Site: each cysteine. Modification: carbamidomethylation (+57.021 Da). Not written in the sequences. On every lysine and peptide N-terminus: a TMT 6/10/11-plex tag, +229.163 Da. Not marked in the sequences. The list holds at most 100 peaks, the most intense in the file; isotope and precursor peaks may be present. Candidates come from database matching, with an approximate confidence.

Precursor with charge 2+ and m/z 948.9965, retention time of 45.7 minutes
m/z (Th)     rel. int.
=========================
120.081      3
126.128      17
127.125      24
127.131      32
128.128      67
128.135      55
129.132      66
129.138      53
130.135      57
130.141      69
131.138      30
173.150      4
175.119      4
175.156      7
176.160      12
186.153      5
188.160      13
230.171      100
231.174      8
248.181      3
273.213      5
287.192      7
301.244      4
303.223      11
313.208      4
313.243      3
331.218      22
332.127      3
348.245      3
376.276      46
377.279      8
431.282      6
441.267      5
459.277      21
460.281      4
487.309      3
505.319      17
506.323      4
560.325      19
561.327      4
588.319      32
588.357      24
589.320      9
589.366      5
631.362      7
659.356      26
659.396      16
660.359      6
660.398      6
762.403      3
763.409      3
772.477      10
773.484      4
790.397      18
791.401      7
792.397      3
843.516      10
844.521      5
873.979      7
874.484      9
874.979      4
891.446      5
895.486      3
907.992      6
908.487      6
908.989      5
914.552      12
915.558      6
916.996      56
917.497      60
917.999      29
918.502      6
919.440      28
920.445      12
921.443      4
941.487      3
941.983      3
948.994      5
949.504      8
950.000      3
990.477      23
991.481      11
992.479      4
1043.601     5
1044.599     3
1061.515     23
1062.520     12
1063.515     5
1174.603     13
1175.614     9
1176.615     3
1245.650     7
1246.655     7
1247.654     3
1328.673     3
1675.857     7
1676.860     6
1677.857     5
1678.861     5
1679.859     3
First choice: TQEAMEAALAM(+15.99)EK
Chance of being right: 0.99
Not ruled out: none close
Mods: oxidation on M11 | Chemical formula: C74[13C]8H139N17[15N]2O27S2 | Theoretical neutral mass: 1895.9738 Da | Matched intensity: 89% | Bond coverage: 11 of 12
Fragment matches: 126.128 [reporter ion]; 127.125 [reporter ion]; 127.131 [reporter ion]; 128.128 [reporter ion]; 128.135 [reporter ion]; 129.132 [reporter ion]; 129.138 [reporter ion]; 130.135 [reporter ion]; 130.141 [reporter ion]; 131.138 [reporter ion]; 230.171 [tag ion]; 231.174 [tag ion 13C]; 303.223 [a1]; 331.218 [b1]; 332.127 [int. EAM]; 376.276 [y1]; 377.279 [y1 13C]; 431.282 [a2]; 441.267 [b2-H2O]; 459.277 [b2]; 460.281 [b2 13C]; 487.309 [y2-H2O]; 505.319 [y2]; 506.323 [y2 13C]; 560.325 [a3]; 561.327 [a3 13C]; 588.319 [b3]; 588.357 [y3-CH4SO]; 589.320 [b3 13C]; 589.366 [y3-CH4SO 13C]; 631.362 [a4]; 659.356 [b4]; 659.396 [y4-CH4SO]; 660.359 [b4 13C]; 660.398 [y4-CH4SO 13C]; 762.403 [a5]; 763.409 [a5 13C]; 772.477 [y5-CH4SO]; 773.484 [y5-CH4SO 13C]; 790.397 [b5]; 791.401 [b5 13C]; 792.397 [b5 13C2]; 843.516 [y6-CH4SO]; 844.521 [y6-CH4SO 13C]; 891.446 [a6]; 914.552 [y7-CH4SO]; 915.558 [y7-CH4SO 13C]; 916.996 [prec-CH4SO++]; 917.497 [prec-CH4SO++ 13C]; 917.999 [prec-CH4SO++ 13C2]; 918.502 [prec-CH4SO++ 13C3]; 919.440 [b6]; 920.445 [b6 13C]; 921.443 [b6 13C2]; 948.994 [prec++]; 949.504 [prec++ 13C]; 950.000 [prec++ 13C2]; 990.477 [b7]; 991.481 [b7 13C]; 992.479 [b7 13C2]; 1043.601 [y8-CH4SO]; 1044.599 [y8-CH4SO 13C]; 1061.515 [b8]; 1062.520 [b8 13C]; 1063.515 [b8 13C2]; 1174.603 [b9]; 1175.614 [b9 13C]; 1176.615 [b9 13C2]; 1328.673 [b11-CH4SO]

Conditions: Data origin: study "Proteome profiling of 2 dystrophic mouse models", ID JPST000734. The sample is from Mus musculus. Protease: trypsin. Fragmentation was carried out by HCD, with Q Exactive as the instrument.